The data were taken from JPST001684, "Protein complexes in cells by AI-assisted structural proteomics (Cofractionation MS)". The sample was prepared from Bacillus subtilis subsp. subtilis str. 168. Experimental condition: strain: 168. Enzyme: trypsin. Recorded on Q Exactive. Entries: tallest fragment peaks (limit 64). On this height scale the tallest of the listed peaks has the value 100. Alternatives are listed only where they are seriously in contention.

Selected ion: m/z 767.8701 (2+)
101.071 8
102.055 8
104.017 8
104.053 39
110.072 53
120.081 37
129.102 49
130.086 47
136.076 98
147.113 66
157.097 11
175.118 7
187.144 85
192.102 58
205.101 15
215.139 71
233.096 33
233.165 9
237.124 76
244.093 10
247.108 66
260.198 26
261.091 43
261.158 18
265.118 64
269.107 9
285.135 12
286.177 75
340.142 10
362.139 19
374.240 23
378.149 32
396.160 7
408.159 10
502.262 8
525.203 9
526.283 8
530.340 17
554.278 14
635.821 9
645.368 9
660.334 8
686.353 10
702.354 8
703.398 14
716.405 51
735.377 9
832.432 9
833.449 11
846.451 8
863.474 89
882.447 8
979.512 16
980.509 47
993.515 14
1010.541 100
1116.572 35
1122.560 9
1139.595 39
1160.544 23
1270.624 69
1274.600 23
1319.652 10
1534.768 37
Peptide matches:
  YTMEFFADRLNK (99%)
Modified residues: none; Formula: C70H103N17O20S; Monoisotopic mass: 1533.7286 Da; Error: -1.9 ppm; Intensity explained: 62%; Bond coverage: 10 of 11; Source protein: Threonylcarbamoyladenosine tRNA methylthiotransferase MtaB (mtaB, P54462); Organism: Bacillus subtilis; Measured neutral mass: 1533.726 Da
Explained peaks: 102.06 [imm(E)], 104.05 [imm(M)], 120.08 [imm(F)], 129.10 [y1-H2O], 130.09 [y1-NH3], 136.08 [imm(Y)], 147.11 [y1], 205.10 [int(TM-CO)], 233.10 [int(TM)], 237.12 [a2], 247.11 [b2-H2O], 261.09 [int(ME)], 261.16 [y2], 265.12 [b2], 362.14 [int(TME)], 374.24 [y3], 378.15 [b3-H2O], 396.16 [b3], 408.16 [int(MEF)], 525.20 [b4], 530.34 [y4], 635.82 [y10²⁺], 645.37 [y5], 716.41 [y6], 846.45 [y7-NH3], 863.47 [y7], 993.52 [y8-NH3], 1010.54 [y8], 1122.56 [y9-NH3], 1139.60 [y9], 1270.62 [y10], 1274.60 [b10]